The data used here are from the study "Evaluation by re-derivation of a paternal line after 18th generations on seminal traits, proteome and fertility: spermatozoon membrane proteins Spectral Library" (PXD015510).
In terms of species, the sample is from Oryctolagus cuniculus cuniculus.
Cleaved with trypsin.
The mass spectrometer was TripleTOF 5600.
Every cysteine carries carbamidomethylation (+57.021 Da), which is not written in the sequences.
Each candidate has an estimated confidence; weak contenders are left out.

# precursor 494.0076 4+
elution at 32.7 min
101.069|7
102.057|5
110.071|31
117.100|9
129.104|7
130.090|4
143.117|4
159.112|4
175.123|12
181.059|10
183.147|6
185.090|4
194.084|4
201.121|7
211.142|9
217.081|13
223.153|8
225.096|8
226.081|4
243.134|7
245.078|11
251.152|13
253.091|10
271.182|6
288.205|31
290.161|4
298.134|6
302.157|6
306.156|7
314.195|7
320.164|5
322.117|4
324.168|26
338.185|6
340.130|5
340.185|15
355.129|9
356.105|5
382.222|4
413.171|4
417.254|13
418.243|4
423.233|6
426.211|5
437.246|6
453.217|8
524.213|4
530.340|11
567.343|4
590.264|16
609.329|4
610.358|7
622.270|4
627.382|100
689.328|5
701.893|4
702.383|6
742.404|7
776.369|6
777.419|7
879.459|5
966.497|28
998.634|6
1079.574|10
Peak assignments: imm. H at 110.071 | internal DE-CO at 217.081 | internal SH at 225.096 | internal LE at 243.134 | internal DE at 245.078 | internal HL at 251.152 | internal HD at 253.091 | y2-NH3 at 271.182 | y2 at 288.205 | internal SVH-H2O at 306.156 | y5(2+) at 314.195 | internal SVH at 324.168 | internal PLE at 340.185 | y3 at 417.254 | internal VSVH at 423.233 | y4 at 530.340 | y5-NH3 at 610.358 | y5 at 627.382 | y6 at 742.404 | y7 at 879.459 | y8 at 966.497 | y9 at 1079.574
Putative peptide: VQDEVSVHLSHDPLELR
Match probability: 0.99
PTMs: none; Precursor error: -0.1 ppm; Explained intensity: 60%; Bond coverage: 8 of 16; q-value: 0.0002; Protein: Sulfate transporter (SLC26A2, G1T6A1); Taxon: Oryctolagus cuniculus; Observed mass: 1972.001 Da; Order taken from the database: V1-H8, L16-R17